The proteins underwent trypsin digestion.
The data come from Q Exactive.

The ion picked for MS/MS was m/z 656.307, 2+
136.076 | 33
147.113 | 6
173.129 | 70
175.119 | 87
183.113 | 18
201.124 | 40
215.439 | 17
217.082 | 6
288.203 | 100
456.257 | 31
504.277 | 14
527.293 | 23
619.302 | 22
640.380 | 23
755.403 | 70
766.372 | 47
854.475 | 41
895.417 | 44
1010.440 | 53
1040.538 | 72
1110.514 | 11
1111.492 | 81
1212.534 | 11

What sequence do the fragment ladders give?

The precursor sits at m/z 656.307 with charge 2+, so the neutral mass is 1310.599 Da.

y series, reading in from the C-terminus, initial value water plus a proton (19.018):
y1 175.119: +156.101 = R
y2 288.203: +113.084 = L/I
y4 504.277: +216.074 = a gap that may be C + L/I, or D + T, or E + S (this step gives no order)
y5 619.302: +115.025 = D
y6 766.372: +147.070 = F
y7 895.417: +129.045 = E
y8 1010.440: +115.023 = D
y9 1111.492: +101.052 = T
y10 1212.534: +101.042 = T
Last y -> MH+ (whole peptide): 99.07 = V

Reading, N- to C-terminus: VTTDEFD<gap 216.074>LR (unresolved stretches are given as masses). Leu and Ile weigh the same, so both are written L.

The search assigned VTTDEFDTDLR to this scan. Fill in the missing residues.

TD weighs 216.075, for the gap of 216.074.
Its calculated mass is 1310.599 Da, and the precursor gives 1310.599.

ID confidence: 99%
Annotation: 175.119 -> y1 | 288.203 -> y2 | 504.277 -> y4 | 619.302 -> y5 | 766.372 -> y6 | 895.417 -> y7 | 1010.440 -> y8 | 1111.492 -> y9 | 1212.534 -> y10 | 201.124 -> b2 | 183.113 -> b2-H2O | 173.129 -> a2 | 217.082 -> int(TD)